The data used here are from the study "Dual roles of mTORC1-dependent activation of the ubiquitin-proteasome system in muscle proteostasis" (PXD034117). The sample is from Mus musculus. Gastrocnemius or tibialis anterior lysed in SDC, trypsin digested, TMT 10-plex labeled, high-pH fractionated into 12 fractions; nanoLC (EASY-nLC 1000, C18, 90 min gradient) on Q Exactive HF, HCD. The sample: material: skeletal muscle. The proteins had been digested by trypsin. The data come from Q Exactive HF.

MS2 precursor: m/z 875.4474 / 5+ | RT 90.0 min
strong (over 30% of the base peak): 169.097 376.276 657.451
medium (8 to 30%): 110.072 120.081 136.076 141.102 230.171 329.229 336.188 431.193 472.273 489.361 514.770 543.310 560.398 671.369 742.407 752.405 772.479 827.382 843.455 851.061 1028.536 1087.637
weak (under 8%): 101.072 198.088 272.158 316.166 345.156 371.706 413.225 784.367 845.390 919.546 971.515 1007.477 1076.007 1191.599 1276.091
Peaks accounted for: {"immonium Q": 101.072, "immonium H": 110.072, "immonium F": 120.081, "immonium Y": 136.076, "internal-PA-CO": 141.102, "internal-PA": 169.097, "tag ion": 230.171, "internal-PAF": 316.166, "y4++": 329.229, "y1+": 376.276, "internal-PAFD": 431.193, "b3+": 472.273, "y2+": 489.361, "b4+": 543.310, "y3+": 560.398, "y4+": 657.451, "b5+": 671.369, "b6+": 742.407, "y5+": 772.479, "b21+++": 784.367, "b22+++": 827.382, "b7+": 843.455, "b23+++": 851.061, "y6+": 919.546, "b8+": 971.515, "b18++": 1007.477, "b9+": 1028.536, "b19++": 1076.007, "y8+": 1087.637, "b10+": 1191.599, "b23++": 1276.091}
Possible peptides:
  [TMT6plex]-GGQAQATQGYLEDEHAGAHAEEAFFNTILPAFDPALK[TMT6plex] 99%
Chemical formula: C191[13C]8H296N48[15N]2O61
Backbone bonds with an ion: 20 of 36
Source protein: C->U-editing enzyme APOBEC-2 (Apobec2, Q9WV35)
Residues: 80-116
Organism: Mus musculus
Measured neutral mass: 4372.201 Da